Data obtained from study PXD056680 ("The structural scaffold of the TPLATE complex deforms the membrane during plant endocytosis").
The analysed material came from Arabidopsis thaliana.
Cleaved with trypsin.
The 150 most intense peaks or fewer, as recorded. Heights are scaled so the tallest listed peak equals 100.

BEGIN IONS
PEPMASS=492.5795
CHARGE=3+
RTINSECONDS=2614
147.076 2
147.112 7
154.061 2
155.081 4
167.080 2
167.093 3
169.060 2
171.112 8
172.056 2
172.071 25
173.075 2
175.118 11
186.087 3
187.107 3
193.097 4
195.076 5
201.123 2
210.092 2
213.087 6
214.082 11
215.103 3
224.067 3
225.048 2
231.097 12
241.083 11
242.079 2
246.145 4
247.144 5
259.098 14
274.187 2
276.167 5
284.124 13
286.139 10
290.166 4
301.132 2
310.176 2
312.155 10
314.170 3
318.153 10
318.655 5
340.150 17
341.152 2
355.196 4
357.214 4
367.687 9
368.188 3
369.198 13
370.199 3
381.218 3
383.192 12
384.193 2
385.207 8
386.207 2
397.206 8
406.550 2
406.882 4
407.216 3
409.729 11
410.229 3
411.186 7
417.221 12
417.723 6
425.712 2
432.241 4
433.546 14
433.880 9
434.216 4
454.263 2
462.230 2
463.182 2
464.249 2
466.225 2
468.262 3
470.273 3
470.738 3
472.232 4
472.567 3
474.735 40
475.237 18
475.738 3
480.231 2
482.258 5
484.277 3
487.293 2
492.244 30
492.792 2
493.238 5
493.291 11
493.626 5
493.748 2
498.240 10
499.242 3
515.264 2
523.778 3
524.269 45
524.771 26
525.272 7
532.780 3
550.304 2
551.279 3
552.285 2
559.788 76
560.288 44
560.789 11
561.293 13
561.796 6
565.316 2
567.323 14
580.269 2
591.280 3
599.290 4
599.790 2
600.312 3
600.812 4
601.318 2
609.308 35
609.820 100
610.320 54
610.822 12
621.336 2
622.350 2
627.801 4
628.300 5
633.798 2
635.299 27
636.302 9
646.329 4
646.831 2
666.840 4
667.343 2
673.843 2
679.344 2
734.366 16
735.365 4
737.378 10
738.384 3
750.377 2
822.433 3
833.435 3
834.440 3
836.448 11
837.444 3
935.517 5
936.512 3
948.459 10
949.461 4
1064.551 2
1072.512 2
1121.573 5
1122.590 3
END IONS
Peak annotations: 171.11 internal VA, 175.12 y(1), 187.11 internal VD-CO, 215.10 internal VD, 231.10 a(2), 241.08 b(2)-H2O, 286.14 internal AVD, 314.17 internal VDV, 318.15 y(4)²⁺, 318.66 y(4)²⁺+i, 340.15 b(3)-H2O, 341.15 b(3)-H2O+i, 367.69 y(5)²⁺, 368.19 y(5)²⁺+i, 369.20 y(2), 370.20 y(2)+i, 385.21 internal VAVD, 386.21 internal VAVD+i, 406.55 y(10)³⁺, 411.19 b(4)-H2O, 417.22 y(6)²⁺, 417.72 y(6)²⁺+i, 466.23 y(7)-NH3²⁺, 474.74 y(7)²⁺, 475.24 y(7)²⁺+i, 475.74 y(7)²⁺+2i, 480.23 y(3)-H2O, 498.24 y(3), 499.24 y(3)+i, 515.26 y(8)-H2O²⁺, 524.27 y(8)²⁺, 524.77 y(8)²⁺+i, 525.27 y(8)²⁺+2i, 551.28 y(9)-NH3²⁺, 559.79 y(9)²⁺, 560.29 y(9)²⁺+i, 560.79 y(9)²⁺+2i, 561.29 y(9)²⁺+3i, 600.31 y(10)-H2O²⁺, 600.81 y(10)-NH3²⁺, 601.32 y(10)-NH3²⁺+i, 635.30 y(4), 636.30 y(4)+i, 673.84 y(11)²⁺, 734.37 y(5), 735.37 y(5)+i, 833.44 y(6), 834.44 y(6)+i, 948.46 y(7), 949.46 y(7)+i
Sequences that fit:
1. EEVAVDVVHEH[Carbamidomethyl]R	fairly high, 90%
PTMs: carbamidomethylation on H11
Molecular formula: C62H98N20O22
Calculated monoisotopic mass: 1474.7165 Da
Precursor error: +0.1 ppm
Matched intensity: 46%
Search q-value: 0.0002
Precursor neutral mass: 1474.717 Da
Residues whose order the peaks leave open: none